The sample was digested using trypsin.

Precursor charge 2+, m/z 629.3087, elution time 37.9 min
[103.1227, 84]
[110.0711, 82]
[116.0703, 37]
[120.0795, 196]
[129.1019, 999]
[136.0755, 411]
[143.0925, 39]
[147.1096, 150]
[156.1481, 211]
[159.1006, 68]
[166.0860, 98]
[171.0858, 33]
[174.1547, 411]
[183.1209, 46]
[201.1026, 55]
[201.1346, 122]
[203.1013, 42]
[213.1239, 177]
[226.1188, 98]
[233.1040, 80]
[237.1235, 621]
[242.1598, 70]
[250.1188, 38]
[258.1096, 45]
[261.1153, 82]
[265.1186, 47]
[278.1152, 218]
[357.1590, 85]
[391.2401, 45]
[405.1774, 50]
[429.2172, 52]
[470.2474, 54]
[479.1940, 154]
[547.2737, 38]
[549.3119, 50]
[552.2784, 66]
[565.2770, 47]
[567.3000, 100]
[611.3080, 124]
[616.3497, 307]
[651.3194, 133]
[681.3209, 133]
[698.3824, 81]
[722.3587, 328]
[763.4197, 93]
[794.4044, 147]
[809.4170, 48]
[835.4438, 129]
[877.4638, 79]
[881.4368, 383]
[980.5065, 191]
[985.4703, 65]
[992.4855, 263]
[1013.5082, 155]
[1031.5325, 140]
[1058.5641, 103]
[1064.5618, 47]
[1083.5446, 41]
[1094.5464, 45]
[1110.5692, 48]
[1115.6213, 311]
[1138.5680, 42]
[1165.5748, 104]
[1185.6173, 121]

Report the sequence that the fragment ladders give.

Neutral precursor mass: 1256.603 Da, from m/z 629.3087 at charge 2+.

The y series goes from the C-terminus, and its starting value is water plus a proton (19.018):
y 552.2784: +533.2606 = a stretch of undetermined residues
y 681.3209: +129.0425 = E
y 794.4044: +113.0835 = L/I
y 881.4368: +87.0324 = S
y 980.5065: +99.0697 = V
y 1094.5464: +114.0399 = N
Between the last y ion and the whole peptide (MH+): 163.06 = Y

The steps fix YNVSLE[gap 533.2606], where a mass stands for residues that they leave open. L stands for leucine or isoleucine, which have the same mass.

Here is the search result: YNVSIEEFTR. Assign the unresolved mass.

Gap 533.2606 -> EFTR (533.260)
Whole peptide: calculated 1256.604 Da, measured 1256.603.

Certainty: secure, 99%
Peak assignments:
mz,ion
136.08,immonium Y
881.44,y7+
278.12,b2+
120.08,immonium F
980.51,y8+
794.40,y6+
681.32,y5+
552.28,y4+
1094.55,y9+
250.12,a2+